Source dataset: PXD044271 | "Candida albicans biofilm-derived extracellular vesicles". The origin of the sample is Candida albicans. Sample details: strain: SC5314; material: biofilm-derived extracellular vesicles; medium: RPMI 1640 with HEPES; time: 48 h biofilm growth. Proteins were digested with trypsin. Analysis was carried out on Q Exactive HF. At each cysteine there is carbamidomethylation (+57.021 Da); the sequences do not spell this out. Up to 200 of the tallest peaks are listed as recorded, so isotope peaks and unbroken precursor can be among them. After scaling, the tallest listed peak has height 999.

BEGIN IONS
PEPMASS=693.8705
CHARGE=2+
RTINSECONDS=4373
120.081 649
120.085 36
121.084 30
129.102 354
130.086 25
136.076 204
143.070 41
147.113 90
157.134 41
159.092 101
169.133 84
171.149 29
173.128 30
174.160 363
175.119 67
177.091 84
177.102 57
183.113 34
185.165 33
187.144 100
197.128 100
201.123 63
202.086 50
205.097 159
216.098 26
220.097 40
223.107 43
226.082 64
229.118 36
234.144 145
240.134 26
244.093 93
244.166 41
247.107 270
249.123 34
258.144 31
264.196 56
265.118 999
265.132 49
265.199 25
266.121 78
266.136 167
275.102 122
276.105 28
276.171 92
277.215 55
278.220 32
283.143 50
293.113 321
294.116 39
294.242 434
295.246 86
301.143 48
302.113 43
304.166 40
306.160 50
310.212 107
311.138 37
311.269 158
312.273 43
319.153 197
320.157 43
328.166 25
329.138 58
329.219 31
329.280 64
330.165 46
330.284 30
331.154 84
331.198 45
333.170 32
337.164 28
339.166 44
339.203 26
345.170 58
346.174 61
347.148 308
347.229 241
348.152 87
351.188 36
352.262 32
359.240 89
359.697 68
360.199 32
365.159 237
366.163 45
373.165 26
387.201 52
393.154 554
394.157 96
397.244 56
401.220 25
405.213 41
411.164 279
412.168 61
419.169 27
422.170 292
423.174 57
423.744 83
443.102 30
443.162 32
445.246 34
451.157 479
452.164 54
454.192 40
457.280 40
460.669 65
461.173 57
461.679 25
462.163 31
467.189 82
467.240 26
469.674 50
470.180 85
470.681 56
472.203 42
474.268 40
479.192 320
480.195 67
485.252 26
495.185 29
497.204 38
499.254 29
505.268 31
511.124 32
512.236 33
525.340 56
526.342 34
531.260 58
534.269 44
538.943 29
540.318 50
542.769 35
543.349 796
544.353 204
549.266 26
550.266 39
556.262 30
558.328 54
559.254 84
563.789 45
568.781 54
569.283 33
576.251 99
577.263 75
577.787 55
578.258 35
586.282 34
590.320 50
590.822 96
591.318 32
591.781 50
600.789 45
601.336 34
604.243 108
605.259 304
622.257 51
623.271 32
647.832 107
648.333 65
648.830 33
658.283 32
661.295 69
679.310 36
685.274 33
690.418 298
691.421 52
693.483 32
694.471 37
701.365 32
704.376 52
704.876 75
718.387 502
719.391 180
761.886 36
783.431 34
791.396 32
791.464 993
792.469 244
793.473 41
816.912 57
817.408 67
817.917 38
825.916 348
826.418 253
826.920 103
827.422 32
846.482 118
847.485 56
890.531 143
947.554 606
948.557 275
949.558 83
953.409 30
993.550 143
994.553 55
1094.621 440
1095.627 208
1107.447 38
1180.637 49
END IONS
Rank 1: EYFGVTFPVLSK (prob. 0.99)
Modifications: none; Molecular formula: C68H99N13O18; Calculated monoisotopic mass: 1385.7231 Da; Precursor mass error: +2.4 ppm; Intensity explained: 46%; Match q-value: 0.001; Order not shown by the fragments: E1-Y2, P8-V9
Ions assigned: F immonium (120.081), F immonium iso1 (121.084), y1-H2O (129.102), y1-NH3 (130.086), Y immonium (136.076), y1 (147.113), internal PV-CO (169.133), internal VT-CO (173.128), internal FG-CO (177.102), internal VT-H2O (183.113), internal PV (197.128), internal VT (201.123), internal FG (205.097), y2 (234.144), internal GVT-H2O (240.134), internal TF (249.123), internal GVT (258.144), a2 (265.118), a2 iso1 (266.121), b2-H2O (275.102), b2-H2O iso1 (276.105), internal YF-CO (283.143), b2 (293.113), b2 iso1 (294.116), internal FGV (304.166), internal PVL (310.212), internal YF (311.138), internal TFP-H2O (328.166), y3-H2O (329.219), internal TFP (346.174), y3 (347.229), internal PVLS (397.244), internal FGVT (405.213), b3-H2O (422.170), b3-H2O iso1 (423.174), internal VTFP (445.246), internal FPVL (457.280), b4-H2O (479.192), b4-H2O iso1 (480.195), b4 (497.204), y5-H2O (525.340), y5-H2O iso1 (526.342), y5 (543.349), y5 iso1 (544.353), b5-H2O (578.258), b6-H2O (679.310), y6 (690.418), y6 iso1 (691.421), y7 (791.464), y7 iso1 (792.469), y7 iso2 (793.473), y8 (890.531), y9 (947.554), y9 iso1 (948.557), y9 iso2 (949.558), y10 (1094.621), y10 iso1 (1095.627)